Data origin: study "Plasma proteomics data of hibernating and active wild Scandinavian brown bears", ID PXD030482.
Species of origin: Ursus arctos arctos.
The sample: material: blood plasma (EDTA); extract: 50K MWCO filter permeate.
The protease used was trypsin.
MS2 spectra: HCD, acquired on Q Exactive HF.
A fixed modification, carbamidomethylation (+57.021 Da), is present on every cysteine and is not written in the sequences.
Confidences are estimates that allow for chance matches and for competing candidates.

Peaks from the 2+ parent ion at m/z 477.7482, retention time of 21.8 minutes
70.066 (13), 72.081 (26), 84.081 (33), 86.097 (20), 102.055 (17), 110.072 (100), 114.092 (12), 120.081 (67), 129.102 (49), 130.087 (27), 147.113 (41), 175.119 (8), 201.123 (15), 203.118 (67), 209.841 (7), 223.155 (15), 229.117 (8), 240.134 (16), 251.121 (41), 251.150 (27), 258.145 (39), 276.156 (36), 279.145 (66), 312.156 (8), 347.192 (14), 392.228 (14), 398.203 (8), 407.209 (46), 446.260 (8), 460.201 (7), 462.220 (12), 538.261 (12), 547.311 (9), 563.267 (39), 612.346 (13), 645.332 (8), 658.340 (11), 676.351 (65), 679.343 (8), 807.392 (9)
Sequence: (ac)-VHLTGEEK (0.99)
Chemical formula: C41H67N11O15; Monoisotopic mass: 953.4818 Da; Precursor error: +0.0 ppm; Explained intensity: 67%; Cleavages seen: 6 of 7; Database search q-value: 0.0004; Neutral mass: 953.482 Da; Order not shown by the fragments: G5-E6
Identified fragments:
147.113 → y1
276.156 → y2
462.220 → y4
563.267 → y5
676.351 → y6
407.209 → y7^2
279.145 → b2
392.228 → b3
679.343 → b6
129.102 → y1-H2O
130.087 → y1-NH3
258.145 → y2-H2O
658.340 → y6-H2O
398.203 → y7-H2O^2
114.092 → a1
251.150 → a2
72.081 → imm V
84.081 → imm K-NH3
86.097 → imm L/I
102.055 → imm E
110.072 → imm H
Probably co-isolated: FMETVAEK (2+, m/z 477.73): y3 347.192, y4 446.260, y5 547.311, y7 807.392